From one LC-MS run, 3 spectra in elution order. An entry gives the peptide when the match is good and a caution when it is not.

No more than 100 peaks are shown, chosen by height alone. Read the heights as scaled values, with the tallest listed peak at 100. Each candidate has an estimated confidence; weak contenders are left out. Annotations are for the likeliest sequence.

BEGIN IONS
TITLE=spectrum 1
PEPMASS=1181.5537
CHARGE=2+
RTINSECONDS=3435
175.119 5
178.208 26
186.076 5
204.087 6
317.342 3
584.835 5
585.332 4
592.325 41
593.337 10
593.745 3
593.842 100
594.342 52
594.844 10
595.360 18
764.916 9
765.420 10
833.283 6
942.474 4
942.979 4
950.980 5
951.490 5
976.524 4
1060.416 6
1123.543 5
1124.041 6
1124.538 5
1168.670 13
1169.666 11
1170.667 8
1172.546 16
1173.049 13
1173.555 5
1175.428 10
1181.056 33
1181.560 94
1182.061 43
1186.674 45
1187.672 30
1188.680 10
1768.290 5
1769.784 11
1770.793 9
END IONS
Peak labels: y1 = 175.119; y5 = 592.325; y10 = 1186.674; y10++ = 593.842; y13++ = 764.916; y16++ = 950.980; y19++ = 1123.543; b7 = 833.283; b9 = 1060.416; b10 = 1175.428; b15 = 1769.784; y10-H2O = 1168.670; y10-H2O++ = 584.835; y16-NH3++ = 942.474; parent-NH3++ = 1172.546; parent++ = 1181.056; int(PRLID) = 595.360; y10-H2O++ M+1 = 585.332; y10++ M+1 = 594.342; y10++ M+2 = 594.844; y13++ M+1 = 765.420; y16-NH3++ M+1 = 942.979; y19++ M+1 = 1124.041; y19++ M+2 = 1124.538; y10-H2O M+1 = 1169.666; y10-H2O M+2 = 1170.667; parent-NH3++ M+1 = 1173.049; parent-NH3++ M+2 = 1173.555; parent++ M+1 = 1181.560; parent++ M+2 = 1182.061; y10 M+1 = 1187.672; y10 M+2 = 1188.680; b15 M+1 = 1770.793
What it could be:
1. DTEDQEDQVDPRLIDGKMTR at M+1 [good]
Theoretical neutral mass: 2360.0914 Da
Explained intensity: 91%

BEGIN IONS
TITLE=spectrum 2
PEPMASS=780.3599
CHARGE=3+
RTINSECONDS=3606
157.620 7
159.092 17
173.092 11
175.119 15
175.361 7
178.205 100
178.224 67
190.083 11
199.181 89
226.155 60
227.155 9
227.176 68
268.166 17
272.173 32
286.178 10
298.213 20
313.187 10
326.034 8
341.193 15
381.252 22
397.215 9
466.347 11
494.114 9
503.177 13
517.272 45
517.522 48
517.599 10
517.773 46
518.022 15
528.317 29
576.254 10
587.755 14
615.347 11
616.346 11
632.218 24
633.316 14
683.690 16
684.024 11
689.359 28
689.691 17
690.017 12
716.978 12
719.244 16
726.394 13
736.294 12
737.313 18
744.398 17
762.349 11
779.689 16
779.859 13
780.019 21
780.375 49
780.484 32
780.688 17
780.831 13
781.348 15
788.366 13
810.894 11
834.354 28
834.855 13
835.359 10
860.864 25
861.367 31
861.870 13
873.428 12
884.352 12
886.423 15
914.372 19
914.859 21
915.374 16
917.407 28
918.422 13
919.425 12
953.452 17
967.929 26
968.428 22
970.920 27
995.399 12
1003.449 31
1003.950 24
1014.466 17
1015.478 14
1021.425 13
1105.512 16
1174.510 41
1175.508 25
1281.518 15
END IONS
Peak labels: y1 = 175.119; y5 = 633.316; y6 = 762.349; y10 = 1281.518; y14++ = 834.354; y15++ = 914.372; y16++ = 970.920; y17++ = 1021.425; b2 = 227.176; b3 = 298.213; b4-H2O = 381.252; a2 = 199.181; int(LAT-H2O) = 268.166; int(LAT) = 286.178; y14++ M+1 = 834.855; y14++ M+2 = 835.359
What it could be:
1. LLATLC(+57.02)SAEVC(+57.02)QC(+57.02)AEGKC(+57.02)P(+15.99)R [speculative]

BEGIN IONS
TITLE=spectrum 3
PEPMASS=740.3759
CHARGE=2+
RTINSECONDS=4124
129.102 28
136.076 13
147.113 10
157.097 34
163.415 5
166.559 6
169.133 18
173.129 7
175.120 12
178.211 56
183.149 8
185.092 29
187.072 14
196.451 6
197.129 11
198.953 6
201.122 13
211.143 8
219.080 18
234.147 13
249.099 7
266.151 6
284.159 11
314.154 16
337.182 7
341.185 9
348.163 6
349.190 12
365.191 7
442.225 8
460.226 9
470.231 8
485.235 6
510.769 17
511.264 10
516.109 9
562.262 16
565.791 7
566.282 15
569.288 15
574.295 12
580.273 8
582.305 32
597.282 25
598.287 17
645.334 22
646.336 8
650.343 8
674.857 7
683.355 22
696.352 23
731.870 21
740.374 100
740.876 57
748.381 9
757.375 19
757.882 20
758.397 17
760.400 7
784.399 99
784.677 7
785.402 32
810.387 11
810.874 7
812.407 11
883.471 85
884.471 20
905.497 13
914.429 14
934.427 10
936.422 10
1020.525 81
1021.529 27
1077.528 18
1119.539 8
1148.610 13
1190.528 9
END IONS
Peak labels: y1 = 175.120; y4 = 582.305; y5 = 683.355; y6 = 784.399; y7 = 883.471; y8 = 1020.525; y8++ = 510.769; y11++ = 674.857; b2 = 219.080; b4 = 460.226; b5 = 597.282; b6 = 696.352; y9-H2O++ = 565.791; y9-NH3++ = 566.282; b3-H2O = 314.154; a5 = 569.288; parent-NH3++ = 731.870; parent++ = 740.374; int(SL-CO) = 173.129; int(SL) = 201.122; imm(Y) = 136.076; b5 M+1 = 598.287; parent++ M+1 = 740.876; y6 M+1 = 785.402; y7 M+1 = 884.471; y8 M+1 = 1021.529
What it could be:
1. MSLQHVTTPYFR [firm]
Theoretical neutral mass: 1478.7340 Da
Explained intensity: 55%

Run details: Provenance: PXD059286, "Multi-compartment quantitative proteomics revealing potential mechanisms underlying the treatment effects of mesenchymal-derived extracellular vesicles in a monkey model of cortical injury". The sample was obtained from Macaca mulatta. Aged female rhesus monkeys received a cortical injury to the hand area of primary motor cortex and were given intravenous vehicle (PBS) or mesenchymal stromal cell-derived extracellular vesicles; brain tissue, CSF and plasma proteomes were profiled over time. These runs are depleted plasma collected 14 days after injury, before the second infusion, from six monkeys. Conditions of this sample: material: depleted plasma; health: cortical injury of primary motor cortex; time: 14 days after injury (before second infusion). The proteins underwent trypsin digestion. Spectra were recorded on Orbitrap Fusion Lumos using HCD fragmentation.